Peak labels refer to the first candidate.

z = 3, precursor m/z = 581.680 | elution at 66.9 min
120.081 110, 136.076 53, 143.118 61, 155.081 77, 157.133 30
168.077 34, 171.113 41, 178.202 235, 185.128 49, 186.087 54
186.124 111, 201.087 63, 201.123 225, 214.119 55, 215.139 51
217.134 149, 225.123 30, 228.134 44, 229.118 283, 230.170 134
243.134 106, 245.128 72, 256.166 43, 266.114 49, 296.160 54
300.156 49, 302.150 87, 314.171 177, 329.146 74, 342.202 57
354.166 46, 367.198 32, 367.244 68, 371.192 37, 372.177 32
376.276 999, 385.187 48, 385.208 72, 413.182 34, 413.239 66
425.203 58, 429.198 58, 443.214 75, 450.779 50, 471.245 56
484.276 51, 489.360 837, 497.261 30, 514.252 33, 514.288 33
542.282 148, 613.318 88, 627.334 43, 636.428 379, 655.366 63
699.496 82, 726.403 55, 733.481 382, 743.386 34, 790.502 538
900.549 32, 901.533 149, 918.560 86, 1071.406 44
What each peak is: y1 (376.276) | y2 (489.360) | y3 (636.428) | y4 (733.481) | y4++ (367.244) | y5 (790.502) | y6 (918.560) | b2 (229.118) | b3 (342.202) | b4 (471.245) | b5 (542.282) | b6 (655.366) | b7 (726.403) | y6-NH3 (901.533) | a2 (201.123) | a5 (514.288) | internal AV-CO (143.118) | internal GP (155.081) | internal AI-CO (157.133) | internal AV (171.113) | internal AI (185.128) | internal QG (186.087) | internal EA (201.087) | internal EI-CO (215.139) | internal PF-CO (217.134) | internal EI-H2O (225.123) | internal VQ (228.134) | internal EI (243.134) | internal PF (245.128) | internal AIA (256.166) | internal IEA-H2O (296.160) | internal GPF (302.150) | internal IEA (314.171) | internal EIE-H2O (354.166) | internal EIE (372.177) | internal EAIA (385.208) | internal EIEA (443.214) | imm. F (120.081) | intact tag (230.170)
Peptide call: VEIEAIAVQGPFIK(tmt) - very high, 99%
PTMs: a TMT 6/10/11-plex tag on K14
Chemical formula: C79[13C]4H136N17[15N]O22
Theoretical neutral mass: 1742.0181 Da
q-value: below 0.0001
Protein's organism: Mus musculus
Neutral mass: 1742.018 Da
Order not shown by the fragments: V1-E2

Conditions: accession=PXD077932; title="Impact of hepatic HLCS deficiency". The biological source of the sample is Mus musculus. The sample: run type: fraction series; material: liver; genotype: Hlcs floxed; time: 24 h fasted; tmt mix: eGFP-injected control and iCre-injected Hlcs liver knockout; fraction: 20. The proteins were cleaved with trypsin. The instrument was Orbitrap Fusion Lumos, and the fragmentation method was HCD.